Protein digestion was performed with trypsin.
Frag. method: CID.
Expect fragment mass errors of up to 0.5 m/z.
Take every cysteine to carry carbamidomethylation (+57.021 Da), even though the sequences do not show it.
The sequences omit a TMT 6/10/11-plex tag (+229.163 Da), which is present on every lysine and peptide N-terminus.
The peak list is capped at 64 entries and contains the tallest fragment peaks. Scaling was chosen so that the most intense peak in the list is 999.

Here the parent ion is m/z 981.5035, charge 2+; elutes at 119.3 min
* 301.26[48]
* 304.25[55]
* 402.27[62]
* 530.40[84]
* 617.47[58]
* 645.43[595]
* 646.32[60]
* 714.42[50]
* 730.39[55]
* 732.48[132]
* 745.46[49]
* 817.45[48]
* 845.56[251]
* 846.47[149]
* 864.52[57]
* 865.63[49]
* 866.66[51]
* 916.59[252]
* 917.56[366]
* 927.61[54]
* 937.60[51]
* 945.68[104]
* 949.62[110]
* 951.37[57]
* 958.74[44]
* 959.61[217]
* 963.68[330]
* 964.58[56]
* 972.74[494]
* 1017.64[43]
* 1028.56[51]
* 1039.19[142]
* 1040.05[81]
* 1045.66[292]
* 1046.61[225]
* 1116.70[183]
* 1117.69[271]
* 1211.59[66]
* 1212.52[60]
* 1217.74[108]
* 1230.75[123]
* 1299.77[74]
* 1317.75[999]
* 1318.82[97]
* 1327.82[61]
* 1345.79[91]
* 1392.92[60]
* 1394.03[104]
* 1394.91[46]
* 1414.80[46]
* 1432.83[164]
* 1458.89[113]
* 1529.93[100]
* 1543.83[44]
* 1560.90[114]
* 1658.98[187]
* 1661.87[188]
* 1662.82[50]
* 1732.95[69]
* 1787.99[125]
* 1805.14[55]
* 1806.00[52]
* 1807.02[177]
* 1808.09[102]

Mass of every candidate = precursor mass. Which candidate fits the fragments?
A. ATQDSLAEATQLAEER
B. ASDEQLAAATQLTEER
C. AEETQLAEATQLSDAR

Which one? A, ATQDSLAEATQLAEER. Series b and y, matched ions: 25 for A, 7 for B and 4 for C.

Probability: 99%
Fragment matches: 301.26 is b1; 304.25 is y2; 402.27 is b2; 530.40 is b3; 645.43 is b4; 646.32 is b4 iso1; 714.42 is b5-H2O; 732.48 is b5; 745.46 is y6; 817.45 is a6; 845.56 is b6; 916.59 is b7; 917.56 is y8; 972.74 is parent-H2O²⁺; 1017.64 is a8; 1045.66 is b8; 1046.61 is y9; 1116.70 is b9; 1117.69 is y10; 1217.74 is b10; 1230.75 is y11; 1299.77 is y12-H2O; 1317.75 is y12; 1318.82 is y12 iso1; 1327.82 is b11-H2O; 1345.79 is b11; 1414.80 is y13-H2O; 1432.83 is y13; 1458.89 is b12; 1529.93 is b13; 1543.83 is y14-NH3; 1560.90 is y14; 1658.98 is b14; 1661.87 is y15; 1662.82 is y15 iso1; 1787.99 is b15